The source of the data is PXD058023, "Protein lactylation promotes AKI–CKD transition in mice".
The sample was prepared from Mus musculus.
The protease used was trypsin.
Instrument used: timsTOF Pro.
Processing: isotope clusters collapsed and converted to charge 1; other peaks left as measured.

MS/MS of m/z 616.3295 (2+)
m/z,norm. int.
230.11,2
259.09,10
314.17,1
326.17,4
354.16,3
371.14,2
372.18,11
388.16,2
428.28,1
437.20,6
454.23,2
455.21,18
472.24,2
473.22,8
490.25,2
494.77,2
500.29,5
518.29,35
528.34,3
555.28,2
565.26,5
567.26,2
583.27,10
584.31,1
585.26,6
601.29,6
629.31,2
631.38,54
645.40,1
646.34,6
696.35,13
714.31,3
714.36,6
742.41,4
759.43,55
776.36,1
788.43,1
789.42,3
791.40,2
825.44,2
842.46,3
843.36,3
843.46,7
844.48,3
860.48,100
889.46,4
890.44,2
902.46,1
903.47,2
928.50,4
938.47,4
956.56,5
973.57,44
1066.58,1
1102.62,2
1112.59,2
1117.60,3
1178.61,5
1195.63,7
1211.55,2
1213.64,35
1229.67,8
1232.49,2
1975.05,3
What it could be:
1. EEITQLK(hib)ER (probable)
Modifications: hydroxyisobutyrylation on K7; Molecular formula: C52H90N14O20; Monoisotopic mass: 1230.6456 Da; Intensity explained: 72%; Source protein: Ribosome-binding protein 1 (Rrbp1, Q99PL5); Location: 1539-1547; Stretches of unproven order: E8-R9
Fragment ions: 518.29 = y3, 631.38 = y4, 759.43 = y5, 860.48 = y6, 973.57 = y7, 1102.62 = y8, 259.09 = b2, 372.18 = b3, 473.22 = b4, 601.29 = b5, 714.36 = b6, 928.50 = b7, 500.29 = y3-H2O, 742.41 = y5-NH3, 843.46 = y6-NH3, 354.16 = b3-H2O, 455.21 = b4-H2O, 583.27 = b5-H2O, 696.35 = b6-H2O, 230.11 = int TQ, 472.24 = int EITQ